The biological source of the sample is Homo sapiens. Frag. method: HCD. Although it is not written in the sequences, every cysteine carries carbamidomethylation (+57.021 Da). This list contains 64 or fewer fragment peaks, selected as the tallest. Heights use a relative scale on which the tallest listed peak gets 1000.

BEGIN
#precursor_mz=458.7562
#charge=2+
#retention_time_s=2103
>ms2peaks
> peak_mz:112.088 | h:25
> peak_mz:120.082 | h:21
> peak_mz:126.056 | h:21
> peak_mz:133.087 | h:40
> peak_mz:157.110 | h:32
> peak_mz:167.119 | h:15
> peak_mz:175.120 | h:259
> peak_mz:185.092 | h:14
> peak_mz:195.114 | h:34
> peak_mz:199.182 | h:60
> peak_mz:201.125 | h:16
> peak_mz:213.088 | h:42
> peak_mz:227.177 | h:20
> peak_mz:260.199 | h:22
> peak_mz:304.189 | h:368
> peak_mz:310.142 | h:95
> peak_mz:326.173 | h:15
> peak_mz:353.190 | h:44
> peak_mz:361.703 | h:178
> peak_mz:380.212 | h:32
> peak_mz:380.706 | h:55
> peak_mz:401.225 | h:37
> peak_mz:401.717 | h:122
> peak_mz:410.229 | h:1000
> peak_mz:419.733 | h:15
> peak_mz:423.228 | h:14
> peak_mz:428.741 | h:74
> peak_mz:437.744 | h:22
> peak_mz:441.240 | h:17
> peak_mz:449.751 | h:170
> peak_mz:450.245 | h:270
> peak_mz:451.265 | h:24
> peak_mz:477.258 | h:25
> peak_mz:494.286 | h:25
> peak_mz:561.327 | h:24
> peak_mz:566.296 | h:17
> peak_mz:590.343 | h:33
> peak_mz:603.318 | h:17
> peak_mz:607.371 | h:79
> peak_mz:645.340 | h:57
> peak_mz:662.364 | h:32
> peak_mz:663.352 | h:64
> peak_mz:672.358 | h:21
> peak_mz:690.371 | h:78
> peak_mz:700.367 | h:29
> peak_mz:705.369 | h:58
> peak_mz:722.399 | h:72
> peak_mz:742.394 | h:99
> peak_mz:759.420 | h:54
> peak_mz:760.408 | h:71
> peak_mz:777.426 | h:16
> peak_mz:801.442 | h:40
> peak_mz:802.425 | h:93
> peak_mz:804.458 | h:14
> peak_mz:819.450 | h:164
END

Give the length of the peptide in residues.
Length: 7 residues.

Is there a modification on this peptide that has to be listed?
None.

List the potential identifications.
- PPDIYRR: 0.98

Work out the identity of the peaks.
y1 = 175.120 | y3 = 494.286 | y4 = 607.371 | y4++ = 304.189 | y5 = 722.399 | y5++ = 361.703 | y6 = 819.450 | y6++ = 410.229 | b2 = 195.114 | b3 = 310.142 | b4 = 423.228 | b6 = 742.394 | y1-H2O = 157.110 | y3-NH3 = 477.258 | y4-NH3 = 590.343 | y5-NH3 = 705.369 | y5-NH3++ = 353.190 | y6-H2O = 801.442 | y6-NH3 = 802.425 | y6-H2O++ = 401.225 | y6-NH3++ = 401.717 | a2 = 167.119 | prec-H2O++ = 449.751 | prec-NH3++ = 450.245 | int(PD-CO) = 185.092 | int(PD) = 213.088 | int(PDI) = 326.173 | int(PDIYR) = 645.340 | imm R-NH3 = 112.088

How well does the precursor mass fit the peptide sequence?
By calculation the m/z is 458.7536, which means an error of +5.7 ppm.

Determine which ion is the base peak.
m/z 410.229 is y6++: the last 6 residues (PDIYRR), charge 2+.